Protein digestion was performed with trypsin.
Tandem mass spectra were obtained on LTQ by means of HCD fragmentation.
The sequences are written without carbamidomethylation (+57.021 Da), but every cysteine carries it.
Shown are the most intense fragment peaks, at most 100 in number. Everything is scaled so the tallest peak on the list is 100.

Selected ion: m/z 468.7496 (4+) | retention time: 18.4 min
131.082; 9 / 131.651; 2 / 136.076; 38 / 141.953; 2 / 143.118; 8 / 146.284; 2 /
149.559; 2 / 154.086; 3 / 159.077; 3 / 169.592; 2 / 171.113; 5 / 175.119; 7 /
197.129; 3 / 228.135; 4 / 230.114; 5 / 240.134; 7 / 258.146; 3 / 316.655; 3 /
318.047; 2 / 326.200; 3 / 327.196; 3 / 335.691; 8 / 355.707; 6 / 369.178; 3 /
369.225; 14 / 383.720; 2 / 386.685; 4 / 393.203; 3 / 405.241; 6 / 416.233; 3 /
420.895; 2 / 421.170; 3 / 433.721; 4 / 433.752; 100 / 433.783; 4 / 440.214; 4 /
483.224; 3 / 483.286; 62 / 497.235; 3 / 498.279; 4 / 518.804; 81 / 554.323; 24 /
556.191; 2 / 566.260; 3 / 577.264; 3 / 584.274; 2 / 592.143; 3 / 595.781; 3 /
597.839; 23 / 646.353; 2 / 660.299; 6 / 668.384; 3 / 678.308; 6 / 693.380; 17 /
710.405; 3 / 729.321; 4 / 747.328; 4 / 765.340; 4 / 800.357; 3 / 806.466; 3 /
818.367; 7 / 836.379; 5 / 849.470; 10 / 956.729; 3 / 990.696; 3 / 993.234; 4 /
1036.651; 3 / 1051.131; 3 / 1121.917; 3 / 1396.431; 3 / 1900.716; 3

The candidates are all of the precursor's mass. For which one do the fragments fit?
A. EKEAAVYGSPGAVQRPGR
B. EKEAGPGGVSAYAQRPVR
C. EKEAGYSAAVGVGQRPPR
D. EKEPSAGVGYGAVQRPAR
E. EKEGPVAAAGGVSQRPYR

It's C: EKEAGYSAAVGVGQRPPR.

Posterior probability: 0.99
Labelled peaks: 175.119: y1 +R; 369.225: y3 +PP; 327.196: y5 2+ +QR; 710.405: y6 +G; 355.707: y6 2+; 405.241: y7 2+ +V; 433.752: y8 2+ +G; 483.286: y9 2+ +V; 518.804: y10 2+ +A; 554.323: y11 2+ +A; 597.839: y12 2+ +S; 258.146: b2 +EK; 678.308: b6; 765.340: b7 +S; 836.379: b8 +A; 693.380: y6-NH3; 849.470: y8-NH3; 240.134: b2-H2O; 369.178: b3-H2O; 440.214: b4-H2O; 497.235: b5-H2O; 660.299: b6-H2O; 747.328: b7-H2O; 818.367: b8-H2O; 131.082: internal SA-CO; 143.118: internal AV-CO; 159.077: internal SA; 171.113: internal AV; 228.135: internal AVG; 230.114: internal SAA; 421.170: internal EAGY; 136.076: imm Y